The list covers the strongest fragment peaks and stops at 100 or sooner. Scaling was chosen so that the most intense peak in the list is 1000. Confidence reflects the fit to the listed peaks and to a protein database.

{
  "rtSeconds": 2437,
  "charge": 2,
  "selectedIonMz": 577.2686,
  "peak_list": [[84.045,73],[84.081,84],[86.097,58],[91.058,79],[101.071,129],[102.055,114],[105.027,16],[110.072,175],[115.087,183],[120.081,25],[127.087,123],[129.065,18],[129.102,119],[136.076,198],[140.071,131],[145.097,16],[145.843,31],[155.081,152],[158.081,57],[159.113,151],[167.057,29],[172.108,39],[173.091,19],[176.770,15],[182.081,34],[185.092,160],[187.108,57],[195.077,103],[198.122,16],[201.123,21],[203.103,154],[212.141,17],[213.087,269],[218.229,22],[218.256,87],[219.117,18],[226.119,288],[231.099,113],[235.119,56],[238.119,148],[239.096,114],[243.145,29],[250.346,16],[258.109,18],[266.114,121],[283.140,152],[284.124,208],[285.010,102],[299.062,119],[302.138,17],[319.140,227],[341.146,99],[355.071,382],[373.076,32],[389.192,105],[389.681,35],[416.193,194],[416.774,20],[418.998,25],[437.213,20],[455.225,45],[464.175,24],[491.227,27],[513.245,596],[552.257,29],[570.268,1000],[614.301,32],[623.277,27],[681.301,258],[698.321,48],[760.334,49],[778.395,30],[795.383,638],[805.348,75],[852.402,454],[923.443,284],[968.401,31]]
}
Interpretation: ETAGPQGPPHY, confident
Elemental formula: C51H72N14O17
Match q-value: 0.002
Protein's organism: Homo sapiens
Residues whose order the peaks leave open: E1-T2
Assignments:
  182.08 y1
  319.14 y2
  416.19 y3
  513.25 y4
  570.27 y5
  698.32 y6
  795.38 y7
  852.40 y8
  923.44 y9
  231.10 b2
  302.14 b3
  681.30 y6-NH3
  389.68 y7-NH3^2+
  213.09 b2-H2O
  284.12 b3-H2O
  341.15 b4-H2O
  623.28 b7-H2O
  102.06 a1
  203.10 a2
  127.09 int. GP-CO
  129.07 int. AG
  145.10 int. TA-CO
  155.08 int. GP
  173.09 int. TA
  198.12 int. PQ-CO
  226.12 int. PQ
  235.12 int. PH
  283.14 int. GPQ
  389.19 int. GPPH
  614.30 int. PQGPPH
  84.05 immonium E-H2O
  101.07 immonium Q
  110.07 immonium H
  136.08 immonium Y

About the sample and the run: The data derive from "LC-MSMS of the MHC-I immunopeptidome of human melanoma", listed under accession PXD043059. Taxon: Homo sapiens. Experimental condition: extract: MHC class I immunoprecipitated peptides. No protease digestion was performed before the peptides were measured. The measurements were made on orbitrap.